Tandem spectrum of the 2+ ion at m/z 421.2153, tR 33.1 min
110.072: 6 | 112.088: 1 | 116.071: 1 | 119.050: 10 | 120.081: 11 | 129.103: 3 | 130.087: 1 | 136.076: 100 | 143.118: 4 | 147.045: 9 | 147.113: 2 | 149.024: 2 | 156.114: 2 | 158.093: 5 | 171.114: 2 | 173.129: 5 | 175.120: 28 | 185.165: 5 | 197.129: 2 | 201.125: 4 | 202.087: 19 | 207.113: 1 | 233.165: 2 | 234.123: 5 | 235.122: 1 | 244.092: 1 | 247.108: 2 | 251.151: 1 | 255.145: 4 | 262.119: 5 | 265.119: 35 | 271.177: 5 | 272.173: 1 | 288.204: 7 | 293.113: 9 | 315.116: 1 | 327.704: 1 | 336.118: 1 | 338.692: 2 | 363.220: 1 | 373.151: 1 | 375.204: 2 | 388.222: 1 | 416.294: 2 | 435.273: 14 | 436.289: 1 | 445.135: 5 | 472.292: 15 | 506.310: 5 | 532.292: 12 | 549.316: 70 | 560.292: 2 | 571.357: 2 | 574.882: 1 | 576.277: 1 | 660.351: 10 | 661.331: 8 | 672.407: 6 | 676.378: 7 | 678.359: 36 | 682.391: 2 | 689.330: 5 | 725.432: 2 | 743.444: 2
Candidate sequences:
1. YENFIR 0.50
2. YENFLR 0.50
Measured neutral mass: 840.416 Da
Annotated peaks (top candidate): immonium R-NH3 112.088 | immonium F 120.081 | immonium Y 136.076 | y1-NH3+ 158.093 | y1+ 175.120 | internal NF-CO 234.123 | internal EN 244.092 | internal NF 262.119 | a2+ 265.119 | y2-NH3+ 271.177 | y2+ 288.204 | b2+ 293.113 | internal NFI 375.204 | y3+ 435.273 | y4-NH3+ 532.292 | y4+ 549.316 | y5-H2O+ 660.351 | y5-NH3+ 661.331 | y5+ 678.359

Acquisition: The sample is from Homo sapiens. Digest: trypsin. The spectra were recorded with HCD fragmentation.